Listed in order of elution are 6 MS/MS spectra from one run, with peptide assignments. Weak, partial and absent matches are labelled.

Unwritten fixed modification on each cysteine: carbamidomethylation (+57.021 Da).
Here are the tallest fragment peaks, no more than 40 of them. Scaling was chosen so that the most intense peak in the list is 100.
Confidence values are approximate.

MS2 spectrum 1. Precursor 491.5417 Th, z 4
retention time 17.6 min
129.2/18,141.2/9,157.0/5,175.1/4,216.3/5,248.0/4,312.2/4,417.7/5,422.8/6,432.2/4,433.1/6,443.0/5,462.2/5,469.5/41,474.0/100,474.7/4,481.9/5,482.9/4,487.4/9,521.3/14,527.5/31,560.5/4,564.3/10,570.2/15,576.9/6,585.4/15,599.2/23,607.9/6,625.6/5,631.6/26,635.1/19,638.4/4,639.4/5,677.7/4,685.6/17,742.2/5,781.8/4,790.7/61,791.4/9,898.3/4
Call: APSKPLTVKRPVEQGTVR
Confidence: near certain, 99%
Elemental formula: C86H151N27O25
Bonds covered: 12 of 17
Order not shown by the fragments: R10-E13, G15-V17
Labelled peaks: {"y1": 175.1, "y4": 432.2, "y5": 560.5, "y9++": 521.3, "y10++": 585.4, "y11++": 635.1, "y12++": 685.6, "y13++": 742.2, "y14++": 790.7, "y14+++": 527.5, "y15+++": 570.2, "y16++": 898.3, "y16+++": 599.2, "y17+++": 631.6, "a2": 141.2, "b16+++ or y15-H2O+++": 564.3, "precursor-H2O++++": 487.4}

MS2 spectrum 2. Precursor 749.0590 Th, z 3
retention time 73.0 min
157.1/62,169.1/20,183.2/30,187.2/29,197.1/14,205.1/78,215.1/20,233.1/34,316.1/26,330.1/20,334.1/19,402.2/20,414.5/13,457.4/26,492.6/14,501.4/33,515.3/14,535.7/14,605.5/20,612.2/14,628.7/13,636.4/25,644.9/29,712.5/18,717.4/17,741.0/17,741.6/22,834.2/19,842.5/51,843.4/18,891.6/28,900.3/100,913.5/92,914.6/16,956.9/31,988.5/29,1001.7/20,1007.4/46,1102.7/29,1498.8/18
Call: TMTIDGQPIWNGTSDLIVRK
Confidence: near certain, 99%
Elemental formula: C98H161N27O31S
Bonds covered: 11 of 19
Order not shown by the fragments: T1-M2, G6-Q7, P8-I9, G12-D15, V18-K20
Labelled peaks: {"y3": 402.2, "y4": 515.3, "y5": 628.7, "y9": 988.5, "y10": 1102.7, "y11++": 644.9, "y13": 1498.8, "y15++": 842.5, "y16++": 900.3, "y17++": 956.9, "y18++": 1007.4, "b2": 233.1, "b3": 334.1, "y13-H2O++": 741.0, "b2-H2O": 215.1, "b3-H2O": 316.1, "a2": 205.1, "b17-H2O++ or y8-H2O": 913.5}

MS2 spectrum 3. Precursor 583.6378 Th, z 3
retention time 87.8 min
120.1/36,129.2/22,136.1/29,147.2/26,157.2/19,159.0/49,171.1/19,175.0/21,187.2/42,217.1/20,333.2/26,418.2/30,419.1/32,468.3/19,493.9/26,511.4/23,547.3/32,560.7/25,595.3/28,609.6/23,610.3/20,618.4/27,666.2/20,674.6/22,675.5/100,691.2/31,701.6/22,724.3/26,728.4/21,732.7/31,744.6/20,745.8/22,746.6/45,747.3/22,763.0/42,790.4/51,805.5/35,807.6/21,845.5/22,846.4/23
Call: GTLFTGDIVVAGAEWGR
Confidence: near certain, 99%
Elemental formula: C79H121N21O24
Bonds covered: 10 of 16
Order not shown by the fragments: T2-F4, T5-I8, W15-G16
Labelled peaks: {"y1": 175.0, "y3": 418.2, "y4": 547.3, "y5": 618.4, "y6": 675.5, "y7": 746.6, "y8": 845.5, "y13++": 666.2, "y16++": 846.4, "b4": 419.1, "b8": 805.5, "y1-H2O": 157.2, "y7-H2O": 728.4, "F immonium": 120.1}

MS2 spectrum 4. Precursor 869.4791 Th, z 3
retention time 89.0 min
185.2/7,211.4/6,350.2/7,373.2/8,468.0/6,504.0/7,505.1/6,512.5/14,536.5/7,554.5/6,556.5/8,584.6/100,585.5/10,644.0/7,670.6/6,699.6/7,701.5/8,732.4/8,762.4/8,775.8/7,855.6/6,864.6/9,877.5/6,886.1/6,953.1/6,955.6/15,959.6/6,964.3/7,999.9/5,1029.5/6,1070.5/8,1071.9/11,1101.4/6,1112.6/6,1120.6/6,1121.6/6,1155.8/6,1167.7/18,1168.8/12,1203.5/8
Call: ALLKDWGAVSAVDLPPAAVAGEALSGK
Confidence: toss-up, 60%
Labelled peaks: {"y8": 732.4, "y12": 1070.5, "y13": 1167.7, "y13++": 584.6, "b2": 185.2, "b8": 855.6, "b11": 1112.6, "y11-H2O": 955.6, "b10-H2O++": 512.5, "y13 isotope": 1168.8}

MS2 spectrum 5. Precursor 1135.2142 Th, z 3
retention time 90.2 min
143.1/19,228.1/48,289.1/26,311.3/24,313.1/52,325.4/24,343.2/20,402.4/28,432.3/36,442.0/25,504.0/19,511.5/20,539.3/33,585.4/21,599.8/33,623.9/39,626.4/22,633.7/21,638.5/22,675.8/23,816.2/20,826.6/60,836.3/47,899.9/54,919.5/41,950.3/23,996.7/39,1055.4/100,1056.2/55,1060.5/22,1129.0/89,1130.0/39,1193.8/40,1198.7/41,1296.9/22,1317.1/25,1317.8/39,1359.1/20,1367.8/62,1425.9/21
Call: AVGLTNDTSCEFPITQADLGDAMGLSTVHINR
Confidence: very likely, 90%
Elemental formula: C143H231N41O51S2
Bonds covered: 12 of 31
Order not shown by the fragments: A1-G3, L4-E11, P13-I14, Q16-D21, A22-M23, G24-L25, S26-T27, N31-R32
Labelled peaks: {"y2": 289.1, "y3": 402.4, "y4": 539.3, "y5": 638.5, "y7": 826.6, "y9": 996.7, "y11": 1198.7, "y11++": 599.8, "y17++": 899.9, "y18+++": 633.7, "y20++": 1055.4, "y21++": 1129.0, "b3": 228.1, "a2": 143.1, "y18++ or y26+++": 950.3}

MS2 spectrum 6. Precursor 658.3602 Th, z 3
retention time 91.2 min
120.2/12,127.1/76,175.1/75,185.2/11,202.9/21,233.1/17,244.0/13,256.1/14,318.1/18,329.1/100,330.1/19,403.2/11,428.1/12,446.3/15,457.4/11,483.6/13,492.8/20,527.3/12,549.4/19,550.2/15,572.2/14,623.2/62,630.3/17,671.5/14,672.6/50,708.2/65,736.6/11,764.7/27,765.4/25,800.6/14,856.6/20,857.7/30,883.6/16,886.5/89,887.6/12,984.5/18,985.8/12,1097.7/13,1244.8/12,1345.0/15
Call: AMGDALAVFLQNATLKPGR
Confidence: near certain, 99%
Elemental formula: C87H145N25O25S
Bonds covered: 13 of 18
Order not shown by the fragments: A1-M2, D4-A5, N12-A13, T14-L15, P17-G18
Labelled peaks: {"y1": 175.1, "y3": 329.1, "y4": 457.4, "y6": 671.5, "y8": 856.6, "y9": 984.5, "y9++": 492.8, "y10": 1097.7, "y10++": 549.4, "y11": 1244.8, "y11++": 623.2, "y12++": 672.6, "y13++": 708.2, "y14++": 764.7, "y16++": 857.7, "y16+++": 572.2, "y17++": 886.5, "b2": 202.9, "b5": 446.3, "b7": 630.3, "b2-H2O": 185.2, "b5-H2O": 428.1, "F immonium": 120.2}

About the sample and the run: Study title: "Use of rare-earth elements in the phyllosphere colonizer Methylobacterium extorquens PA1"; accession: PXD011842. Organism: Methylorubrum extorquens PA1. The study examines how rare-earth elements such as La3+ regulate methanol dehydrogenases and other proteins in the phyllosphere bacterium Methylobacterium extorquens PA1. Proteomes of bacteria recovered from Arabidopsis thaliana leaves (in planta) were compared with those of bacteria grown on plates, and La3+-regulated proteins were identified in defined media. Recorded for this sample: strain: PA1; material: bacterial cells. The sample was digested using trypsin. Instrument used: Orbitrap Fusion. Fragmentation used: HCD. Fragment tolerance: 0.5 m/z.